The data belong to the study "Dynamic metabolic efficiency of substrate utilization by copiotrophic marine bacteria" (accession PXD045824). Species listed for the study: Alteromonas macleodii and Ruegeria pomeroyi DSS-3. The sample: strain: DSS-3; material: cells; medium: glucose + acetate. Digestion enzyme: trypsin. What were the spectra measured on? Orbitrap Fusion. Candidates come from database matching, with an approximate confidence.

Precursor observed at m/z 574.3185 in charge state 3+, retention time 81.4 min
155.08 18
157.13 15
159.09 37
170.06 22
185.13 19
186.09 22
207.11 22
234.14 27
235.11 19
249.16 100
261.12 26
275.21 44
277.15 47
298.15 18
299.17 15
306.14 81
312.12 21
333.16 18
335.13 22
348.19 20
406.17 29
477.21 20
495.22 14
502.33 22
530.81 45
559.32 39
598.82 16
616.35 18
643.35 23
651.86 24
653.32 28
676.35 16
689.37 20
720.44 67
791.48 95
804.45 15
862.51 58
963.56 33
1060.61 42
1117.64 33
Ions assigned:
m/z 275.21: y2 +KK
m/z 502.33: y4 +NI
m/z 720.44: y6 +FA
m/z 791.48: y7 +A
m/z 862.51: y8 +A
m/z 963.56: y9 +T
m/z 1060.61: y10 +P
m/z 530.81: y10^2
m/z 1117.64: y11 +G
m/z 559.32: y11^2
m/z 616.35: y12^2 +N
m/z 651.86: y13^2 +A
m/z 306.14: b3 +AAY
m/z 643.35: y13-NH3^2
m/z 155.08: int. GP
m/z 157.13: int. LA-CO
m/z 185.13: int. LA
m/z 186.09: int. AN
m/z 207.11: int. AY-CO
m/z 235.11: int. AY
m/z 249.16: int. YL-CO
m/z 277.15: int. YL
m/z 299.17: int. LAN
m/z 333.16: int. FAN
m/z 348.19: int. AYL
Assignment: AAYLANGPTAAFANIKK
Certainty: 0.99
Next best: n/a
Modified residues: none; Molecular formula: C79H125N21O22; Precursor error: +1.7 ppm; Cleavages seen: 11 of 16; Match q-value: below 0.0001; Source protein: Enoyl-CoA hydratase/isomerase family protein (SPO1882, Q5LS86); Residues: 194-210; Taxon: Ruegeria pomeroyi; Measured neutral mass: 1719.934 Da